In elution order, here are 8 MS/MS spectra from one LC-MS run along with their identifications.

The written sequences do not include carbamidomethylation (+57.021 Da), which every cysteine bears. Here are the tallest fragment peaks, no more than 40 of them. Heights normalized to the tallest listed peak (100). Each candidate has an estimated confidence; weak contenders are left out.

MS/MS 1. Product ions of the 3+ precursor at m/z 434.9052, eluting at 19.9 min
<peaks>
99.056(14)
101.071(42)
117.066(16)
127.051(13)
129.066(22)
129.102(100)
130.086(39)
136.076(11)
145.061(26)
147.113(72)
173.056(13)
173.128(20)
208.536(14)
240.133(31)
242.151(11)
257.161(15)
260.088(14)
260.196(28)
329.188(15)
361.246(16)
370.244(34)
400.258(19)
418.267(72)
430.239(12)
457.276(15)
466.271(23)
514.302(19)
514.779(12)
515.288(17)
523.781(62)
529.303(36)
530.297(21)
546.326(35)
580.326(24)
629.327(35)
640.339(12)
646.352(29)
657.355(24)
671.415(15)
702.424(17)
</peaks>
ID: KQLSGDQQASLK [99%]
Theoretical neutral mass: 1301.6939 Da
Share of listed intensity explained: 75%
Order taken from the database: K1-Q2, A9-S10
Identified fragments: imm(Q) at 101.071, int(SG-CO) at 117.066, int(SG-H2O) at 127.051, y1-H2O at 129.102, y1-NH3 at 130.086, int(SG) at 145.061, y1 at 147.113, int(GD) at 173.056, b2-NH3 at 240.133, int(QL) at 242.151, b2 at 257.161, int(SGD) at 260.088, y2 at 260.196, y6-NH3++ at 329.188, b3 at 370.244, y4-H2O at 400.258, y4 at 418.267, b4 at 457.276, b5 at 514.302, y10-H2O++ at 514.779, y10++ at 523.781, y5-NH3 at 529.303, y5 at 546.326, b6 at 629.327, y6-NH3 at 657.355

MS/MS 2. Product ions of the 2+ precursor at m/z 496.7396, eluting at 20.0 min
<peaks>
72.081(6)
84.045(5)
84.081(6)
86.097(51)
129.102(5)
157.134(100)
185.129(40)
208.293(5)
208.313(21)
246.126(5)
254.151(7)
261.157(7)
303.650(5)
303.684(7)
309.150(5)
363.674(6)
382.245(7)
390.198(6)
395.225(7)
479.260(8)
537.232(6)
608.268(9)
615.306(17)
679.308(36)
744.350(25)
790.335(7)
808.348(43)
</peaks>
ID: ALEAAM(ox)EGGK [99%]
Theoretical neutral mass: 991.4644 Da
Share of listed intensity explained: 81%
Order taken from the database: A1-L2, G8-K10
Identified fragments: imm(E-H2O) at 84.045, imm(K-NH3) at 84.081, imm(L/I) at 86.097, y1-H2O at 129.102, a2 at 157.134, b2 at 185.129, y3 at 261.157, y4 at 390.198, y5 at 537.232, y6 at 608.268, y7-CH4SO at 615.306, y7 at 679.308, y8-CH4SO at 744.350, y8-H2O at 790.335, y8 at 808.348

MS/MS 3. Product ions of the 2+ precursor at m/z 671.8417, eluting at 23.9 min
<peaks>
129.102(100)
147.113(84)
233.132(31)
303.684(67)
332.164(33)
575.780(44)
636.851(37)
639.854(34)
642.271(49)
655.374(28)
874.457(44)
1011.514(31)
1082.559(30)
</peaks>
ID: M(ox)IAHNGEINTVK [90%]
Theoretical neutral mass: 1341.6711 Da
Share of listed intensity explained: 58%
Order taken from the database: M1-I2, N5-V11
Identified fragments: y1-H2O at 129.102, y1 at 147.113, a2 at 233.132, b3 at 332.164, y8 at 874.457, y9 at 1011.514, y10 at 1082.559

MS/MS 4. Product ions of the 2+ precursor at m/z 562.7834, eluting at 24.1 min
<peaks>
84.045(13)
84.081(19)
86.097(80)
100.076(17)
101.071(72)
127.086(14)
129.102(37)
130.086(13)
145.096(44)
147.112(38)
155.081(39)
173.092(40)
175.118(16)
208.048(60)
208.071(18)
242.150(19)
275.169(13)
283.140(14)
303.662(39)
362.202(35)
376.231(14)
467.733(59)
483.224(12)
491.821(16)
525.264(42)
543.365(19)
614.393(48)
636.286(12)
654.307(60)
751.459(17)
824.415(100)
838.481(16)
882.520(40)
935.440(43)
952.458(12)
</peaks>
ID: ATQGLEYSGAK [99%]
Theoretical neutral mass: 1123.5510 Da
Share of listed intensity explained: 67%
Protein match: Alanine--tRNA ligase (alaS, A0AA88Z3R7)
Order taken from the database: A1-T2, G4-L5, G9-A10
Identified fragments: imm(E-H2O) at 84.045, imm(K-NH3) at 84.081, imm(L/I) at 86.097, imm(Q) at 101.071, y1-H2O at 129.102, y1-NH3 at 130.086, a2 at 145.096, y1 at 147.112, b2-H2O at 155.081, b2 at 173.092, y3 at 275.169, b3-H2O at 283.140, y4 at 362.202, y9-H2O++ at 467.733, y5 at 525.264, y6 at 654.307, y8 at 824.415, y9-NH3 at 935.440, y9 at 952.458

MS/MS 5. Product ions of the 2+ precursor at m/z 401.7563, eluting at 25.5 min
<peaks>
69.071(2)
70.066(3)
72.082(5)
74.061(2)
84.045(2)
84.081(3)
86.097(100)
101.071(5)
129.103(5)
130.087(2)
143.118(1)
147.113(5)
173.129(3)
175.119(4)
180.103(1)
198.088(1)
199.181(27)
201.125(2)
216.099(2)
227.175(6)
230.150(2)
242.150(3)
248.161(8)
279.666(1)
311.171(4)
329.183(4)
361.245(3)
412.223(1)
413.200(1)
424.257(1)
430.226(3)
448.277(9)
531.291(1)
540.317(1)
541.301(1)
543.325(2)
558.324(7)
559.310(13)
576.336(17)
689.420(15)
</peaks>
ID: ILQSLTK [99%]
Theoretical neutral mass: 801.4960 Da
Share of listed intensity explained: 90%
Order taken from the database: none
Identified fragments: imm(T) at 74.061, imm(Q-NH3) at 84.045, imm(K-NH3) at 84.081, imm(L/I) at 86.097, imm(Q) at 101.071, y1-H2O at 129.103, y1-NH3 at 130.087, y1 at 147.113, int(SL-CO) at 173.129, int(QS-H2O) at 198.088, a2 at 199.181, int(SL) at 201.125, int(QS) at 216.099, b2 at 227.175, y2-H2O at 230.150, int(LQ) at 242.150, y2 at 248.161, y5-H2O++ at 279.666, int(LQS-H2O) at 311.171, int(LQS) at 329.183, y3 at 361.245, b4-H2O at 424.257, y4 at 448.277, y5-H2O at 558.324, y5-NH3 at 559.310, y5 at 576.336, y6 at 689.420

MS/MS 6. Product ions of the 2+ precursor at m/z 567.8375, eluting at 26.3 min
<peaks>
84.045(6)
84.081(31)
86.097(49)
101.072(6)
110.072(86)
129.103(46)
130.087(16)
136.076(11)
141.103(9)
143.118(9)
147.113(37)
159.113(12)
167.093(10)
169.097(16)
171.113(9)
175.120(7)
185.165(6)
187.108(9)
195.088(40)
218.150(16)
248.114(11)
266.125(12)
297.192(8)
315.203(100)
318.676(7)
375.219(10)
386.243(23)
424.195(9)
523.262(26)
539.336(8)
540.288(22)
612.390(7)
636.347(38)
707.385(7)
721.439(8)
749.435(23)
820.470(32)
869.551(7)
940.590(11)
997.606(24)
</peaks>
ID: HGASAVLLAPAK [99%]
Theoretical neutral mass: 1133.6557 Da
Share of listed intensity explained: 88%
Order taken from the database: S4-A5
Identified fragments: imm(K-NH3) at 84.081, imm(L/I) at 86.097, imm(H) at 110.072, y1-H2O at 129.103, y1-NH3 at 130.087, int(AP-CO) at 141.103, int(AV-CO) at 143.118, y1 at 147.113, a2 at 167.093, int(AP) at 169.097, int(AV) at 171.113, b2 at 195.088, y2 at 218.150, b3-H2O at 248.114, b3 at 266.125, y3-H2O at 297.192, y3 at 315.203, b7++ at 318.676, b8++ at 375.219, y4 at 386.243, b5 at 424.195, b6 at 523.262, b7 at 636.347, a8 at 721.439, b8 at 749.435, b9 at 820.470, y9 at 869.551, y10 at 940.590, y11 at 997.606

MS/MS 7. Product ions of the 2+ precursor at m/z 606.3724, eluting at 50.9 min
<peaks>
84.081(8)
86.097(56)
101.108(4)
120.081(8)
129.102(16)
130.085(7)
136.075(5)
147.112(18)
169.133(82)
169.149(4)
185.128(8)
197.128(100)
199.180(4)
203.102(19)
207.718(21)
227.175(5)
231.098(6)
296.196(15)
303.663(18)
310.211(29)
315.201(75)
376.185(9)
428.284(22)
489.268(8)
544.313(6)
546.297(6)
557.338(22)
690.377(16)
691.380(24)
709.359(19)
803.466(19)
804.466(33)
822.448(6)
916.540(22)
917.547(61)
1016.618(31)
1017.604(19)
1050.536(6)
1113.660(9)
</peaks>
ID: VPVLLFDLPAK [99%]
Theoretical neutral mass: 1210.7325 Da
Share of listed intensity explained: 61%
Order taken from the database: V1-P2, F6-D7, P9-A10
Identified fragments: imm(K-NH3) at 84.081, imm(L/I) at 86.097, imm(F) at 120.081, y1-H2O at 129.102, y1-NH3 at 130.085, y1 at 147.112, a2 at 169.133, b2 at 197.128, int(LL-CO) at 199.180, int(LL) at 227.175, b3 at 296.196, int(PVL) at 310.211, y3 at 315.201, int(LFD) at 376.185, y4 at 428.284, int(LLFD) at 489.268, y6 at 690.377, y7 at 803.466, y8 at 916.540

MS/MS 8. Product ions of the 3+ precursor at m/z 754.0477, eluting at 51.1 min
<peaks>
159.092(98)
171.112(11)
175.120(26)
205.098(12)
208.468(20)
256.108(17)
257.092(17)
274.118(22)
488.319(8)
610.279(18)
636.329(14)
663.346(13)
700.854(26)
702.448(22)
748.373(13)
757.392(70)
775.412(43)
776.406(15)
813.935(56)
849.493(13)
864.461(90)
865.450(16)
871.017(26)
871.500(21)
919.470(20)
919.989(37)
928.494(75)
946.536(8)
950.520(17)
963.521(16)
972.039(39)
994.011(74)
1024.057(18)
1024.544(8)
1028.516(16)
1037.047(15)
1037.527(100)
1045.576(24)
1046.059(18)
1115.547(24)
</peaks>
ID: WSMQTLLERPQDNPFLER [99%]
Theoretical neutral mass: 2259.1106 Da
Share of listed intensity explained: 67%
Order taken from the database: P10-D12, N13-E17
Identified fragments: imm(W) at 159.092, y1 at 175.120, b2-H2O at 256.108, b2 at 274.118, y10++ at 636.329, y11++ at 700.854, p-NH3+++ at 748.373, y12++ at 757.392, y6 at 775.412, y13++ at 813.935, y14++ at 864.461, y15-NH3++ at 919.989, y15++ at 928.494, y16++ at 994.011, y17-H2O++ at 1028.516, y17++ at 1037.527, y9 at 1115.547

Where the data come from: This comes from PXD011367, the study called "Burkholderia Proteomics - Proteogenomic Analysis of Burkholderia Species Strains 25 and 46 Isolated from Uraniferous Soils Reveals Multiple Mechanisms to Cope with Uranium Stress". Origin (species): Burkholderia sp. H5.7(2011). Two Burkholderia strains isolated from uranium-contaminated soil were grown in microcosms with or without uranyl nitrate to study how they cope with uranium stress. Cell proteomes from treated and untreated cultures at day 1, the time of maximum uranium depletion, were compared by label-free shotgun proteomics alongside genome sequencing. Sample details: strain: SRS-46; genome: SAMN08567954; material: cells; treatment: untreated (no uranium); dose: 0 µM uranium; time: 1 day; medium: 4 M medium with 0.04% yeast extract. Digestion: trypsin. The measurements were made on Q Exactive.